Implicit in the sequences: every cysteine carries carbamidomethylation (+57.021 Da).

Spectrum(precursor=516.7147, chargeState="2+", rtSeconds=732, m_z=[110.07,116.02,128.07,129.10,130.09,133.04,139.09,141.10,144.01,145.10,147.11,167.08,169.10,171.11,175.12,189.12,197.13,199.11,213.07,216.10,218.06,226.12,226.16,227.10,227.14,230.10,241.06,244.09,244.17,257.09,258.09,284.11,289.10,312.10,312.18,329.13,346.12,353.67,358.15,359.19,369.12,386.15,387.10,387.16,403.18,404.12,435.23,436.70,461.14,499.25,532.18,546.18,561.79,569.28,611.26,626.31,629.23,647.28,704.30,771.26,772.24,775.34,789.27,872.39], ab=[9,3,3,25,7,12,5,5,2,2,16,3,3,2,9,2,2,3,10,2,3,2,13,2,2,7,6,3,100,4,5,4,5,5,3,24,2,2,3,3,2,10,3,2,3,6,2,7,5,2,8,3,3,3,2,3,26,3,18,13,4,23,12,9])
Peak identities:
* 147.11 = y1 +K
* 244.17 = y2 +P
* 359.19 = y3 +D
* 647.28 = y5 +CQ
* 704.30 = y6 +G
* 775.34 = y7 +A
* 872.39 = y8 +P
* 436.70 = y8++
* 258.09 = b2 +CP
* 329.13 = b3 +A
* 386.15 = b4 +G
* 546.18 = b5 +C
* 789.27 = b7 +QD
* 129.10 = y1-H2O
* 130.09 = y1-NH3
* 226.16 = y2-H2O
* 227.14 = y2-NH3
* 771.26 = b7-H2O
* 772.24 = b7-NH3
* 133.04 = a1
* 230.10 = a2
* 358.15 = a4
* 141.10 = int(PA-CO)
* 169.10 = int(PA)
* 216.10 = int(QD-CO)
* 218.06 = int(GC)
* 226.12 = int(PAG)
* 244.09 = int(QD)
* 289.10 = int(CQ)
* 346.12 = int(GCQ)
* 404.12 = int(CQD)
* 461.14 = int(GCQD)
* 629.23 = int(PAGCQD)
Likeliest peptide: CPAGCQDPK - 0.99
Molecular formula: C40H65N13O15S2; Theoretical neutral mass: 1031.4165 Da; Error: -1.6 ppm; Bonds covered: 8 of 8; Protein: Vitrin (VIT, Q6UXI7); Position in protein: 62-70; Residues the ladder does not order: none

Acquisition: Sampled organism(s): Homo sapiens. Proteins were subjected to digestion with trypsin. Peptides were fragmented with HCD.